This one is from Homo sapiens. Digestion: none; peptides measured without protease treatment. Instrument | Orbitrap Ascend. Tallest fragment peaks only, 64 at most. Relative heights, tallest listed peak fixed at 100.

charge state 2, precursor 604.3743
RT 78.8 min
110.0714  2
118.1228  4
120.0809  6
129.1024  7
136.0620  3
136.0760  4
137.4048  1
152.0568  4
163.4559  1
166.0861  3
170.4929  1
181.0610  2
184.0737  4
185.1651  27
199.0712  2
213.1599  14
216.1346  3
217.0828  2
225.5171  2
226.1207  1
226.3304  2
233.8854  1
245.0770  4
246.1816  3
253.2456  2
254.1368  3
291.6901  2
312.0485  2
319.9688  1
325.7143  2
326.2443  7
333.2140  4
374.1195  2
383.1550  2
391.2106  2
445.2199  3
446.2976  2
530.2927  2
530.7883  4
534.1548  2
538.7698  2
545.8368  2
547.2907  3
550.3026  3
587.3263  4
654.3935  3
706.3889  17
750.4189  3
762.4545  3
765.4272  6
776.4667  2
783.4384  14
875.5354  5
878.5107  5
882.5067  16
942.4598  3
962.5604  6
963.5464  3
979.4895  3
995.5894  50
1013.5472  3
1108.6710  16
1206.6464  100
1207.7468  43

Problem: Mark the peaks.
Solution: 995.5894: y9; 1207.7468: p; 185.1651: a2; 882.5067: y8; 1108.6710: y10; 783.4384: y7; 213.1599: b2; 326.2443: b3; 962.5604: b9; 765.4272: y7-H2O; 875.5354: b8; 333.2140: y3; 246.1816: y2; 762.4545: b7; 654.3935: y6; 545.8368: b10 2+; 110.0714: imm. H; 446.2976: y4

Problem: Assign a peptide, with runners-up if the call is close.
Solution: VLLVEHALSKV [confident, 99%]

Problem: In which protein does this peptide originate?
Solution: Staphylococcal nuclease domain-containing protein 1 (SND1, Q7KZF4), residues 620 to 630.

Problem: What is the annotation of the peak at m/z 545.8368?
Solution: The peak at m/z 545.8368 is the ion b10 2+, which here means the first 10 residues (VLLVEHALSK), charge 2+.

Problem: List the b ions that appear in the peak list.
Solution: b2, b3, b7, b8, b9 and b10.

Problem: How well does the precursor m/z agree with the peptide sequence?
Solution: Since the calculated m/z is 604.3741, the error works out to +0.4 ppm.